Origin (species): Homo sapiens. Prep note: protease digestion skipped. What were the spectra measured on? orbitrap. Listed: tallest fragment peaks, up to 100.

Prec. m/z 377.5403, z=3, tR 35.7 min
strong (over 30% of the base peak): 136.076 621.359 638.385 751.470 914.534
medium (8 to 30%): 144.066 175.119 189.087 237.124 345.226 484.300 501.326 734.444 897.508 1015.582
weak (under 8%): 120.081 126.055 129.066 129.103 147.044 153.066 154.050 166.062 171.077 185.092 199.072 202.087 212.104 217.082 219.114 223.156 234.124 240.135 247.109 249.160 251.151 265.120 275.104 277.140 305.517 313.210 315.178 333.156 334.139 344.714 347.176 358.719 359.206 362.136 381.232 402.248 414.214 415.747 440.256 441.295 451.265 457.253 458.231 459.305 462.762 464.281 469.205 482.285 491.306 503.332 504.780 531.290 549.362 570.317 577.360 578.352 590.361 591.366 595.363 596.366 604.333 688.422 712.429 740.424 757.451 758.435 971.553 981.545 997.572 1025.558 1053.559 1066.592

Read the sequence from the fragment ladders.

A neutral mass of 1129.599 Da follows from the precursor at m/z 377.5403 with charge 3+.

Reading the y ions from the C-terminus, with water plus a proton (19.018) as the start:
y1 175.119: +156.101 = R
y3 345.226: +170.107 = a gap consistent with A + V, or G + L/I
y4 501.326: +156.100 = R
y5 638.385: +137.059 = H
y6 751.470: +113.085 = L/I
y7 914.534: +163.064 = Y
y8 1015.582: +101.048 = T
Between the last y ion and the whole peptide (MH+): 115.02 = D

That gives DTYLHR<170.107>R; these steps do not settle the rest. Any L could be I.

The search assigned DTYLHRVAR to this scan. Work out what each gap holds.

VA weighs 170.106, for the gap of 170.107.
Calculated mass 1129.599 Da; observed 1129.599 Da.

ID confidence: 99%
Explained peaks:
- 136.076: imm. Y
- 175.119: y1
- 189.087: a2
- 199.072: b2-H2O
- 217.082: b2
- 223.156: int LH-CO
- 237.124: int TY-CO
- 247.109: int TY-H2O
- 251.151: int LH
- 265.120: int TY
- 305.517: y7(3+)
- 345.226: y3
- 362.136: b3-H2O
- 414.214: int YLH
- 484.300: y4-NH3
- 501.326: y4
- 570.317: int YLHR
- 621.359: y5-NH3
- 638.385: y5
- 734.444: y6-NH3
- 751.470: y6
- 897.508: y7-NH3
- 914.534: y7
- 997.572: y8-H2O
- 1015.582: y8